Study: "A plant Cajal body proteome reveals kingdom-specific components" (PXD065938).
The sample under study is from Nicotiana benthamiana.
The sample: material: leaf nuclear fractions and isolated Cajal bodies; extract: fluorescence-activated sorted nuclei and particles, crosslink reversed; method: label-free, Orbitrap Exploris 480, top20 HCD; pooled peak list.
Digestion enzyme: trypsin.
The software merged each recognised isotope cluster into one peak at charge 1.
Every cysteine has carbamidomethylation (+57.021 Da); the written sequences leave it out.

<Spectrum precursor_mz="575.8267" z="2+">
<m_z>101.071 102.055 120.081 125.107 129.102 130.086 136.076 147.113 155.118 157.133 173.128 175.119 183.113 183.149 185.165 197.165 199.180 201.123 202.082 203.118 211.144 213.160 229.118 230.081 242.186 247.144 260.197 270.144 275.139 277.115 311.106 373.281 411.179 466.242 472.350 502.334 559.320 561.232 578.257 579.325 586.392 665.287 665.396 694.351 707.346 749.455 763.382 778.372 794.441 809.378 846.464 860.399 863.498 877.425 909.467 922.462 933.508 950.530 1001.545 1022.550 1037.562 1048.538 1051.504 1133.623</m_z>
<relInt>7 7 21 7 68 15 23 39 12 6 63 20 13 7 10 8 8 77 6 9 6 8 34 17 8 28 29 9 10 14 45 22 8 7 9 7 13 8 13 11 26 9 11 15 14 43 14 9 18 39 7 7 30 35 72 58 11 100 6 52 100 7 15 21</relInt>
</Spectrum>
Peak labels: y1 at 147.113, y2 at 260.197, y3 at 373.281, y4 at 472.350, y5 at 586.392, y6 at 749.455, y7 at 863.498, y8 at 950.530, y9 at 1037.562, b2 at 201.123, b7 at 778.372, y1-H2O at 129.102, y1-NH3 at 130.086, y2-H2O at 242.186, y7-NH3 at 846.464, y8-NH3 at 933.508, b2-H2O at 183.113, b3-H2O at 270.144, a2 at 173.128, int. VI-CO at 185.165, int. SN at 202.082, int. VI at 213.160, imm Y at 136.076
Top candidate: LSSNYNVILK
Match probability: 99%
Mods: none
Formula: C52H87N13O16
Monoisotopic mass: 1149.6394 Da
Mass error: -0.5 ppm
Explained intensity: 50%
Bonds covered: 9 of 9
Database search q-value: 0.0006
Measured neutral mass: 1149.639 Da